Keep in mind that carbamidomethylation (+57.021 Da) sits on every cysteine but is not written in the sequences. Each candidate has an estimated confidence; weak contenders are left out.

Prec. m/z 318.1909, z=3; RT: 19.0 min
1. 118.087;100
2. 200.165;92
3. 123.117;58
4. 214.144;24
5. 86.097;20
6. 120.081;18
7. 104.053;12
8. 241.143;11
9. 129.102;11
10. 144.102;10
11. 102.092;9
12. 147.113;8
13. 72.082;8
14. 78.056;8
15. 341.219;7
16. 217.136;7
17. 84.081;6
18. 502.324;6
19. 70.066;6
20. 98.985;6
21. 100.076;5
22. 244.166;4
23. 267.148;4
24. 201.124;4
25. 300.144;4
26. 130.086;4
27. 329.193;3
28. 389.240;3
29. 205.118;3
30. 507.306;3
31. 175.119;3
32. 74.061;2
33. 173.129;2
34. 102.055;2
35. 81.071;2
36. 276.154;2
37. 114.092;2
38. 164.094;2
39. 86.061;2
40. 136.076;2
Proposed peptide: KHIQGLEK 90%
Formula: C42H73N13O12
Calculated mass: 951.5502 Da
Observed mass: 951.551 Da
Residues whose order the peaks leave open: K1-Q4
Fragment annotation: 147.11 y1 +K; 74.06 y1^2+; 276.15 y2 +E; 389.24 y3 +L; 507.31 b4; 129.10 y1-18; 130.09 y1-17; 84.08 imm(K-17); 86.10 imm(L/I); 102.06 imm(E)

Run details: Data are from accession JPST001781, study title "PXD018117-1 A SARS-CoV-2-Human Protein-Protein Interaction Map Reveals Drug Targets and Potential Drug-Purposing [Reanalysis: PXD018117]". The digest was prepared with trypsin. Spectra were acquired on Q Exactive Plus.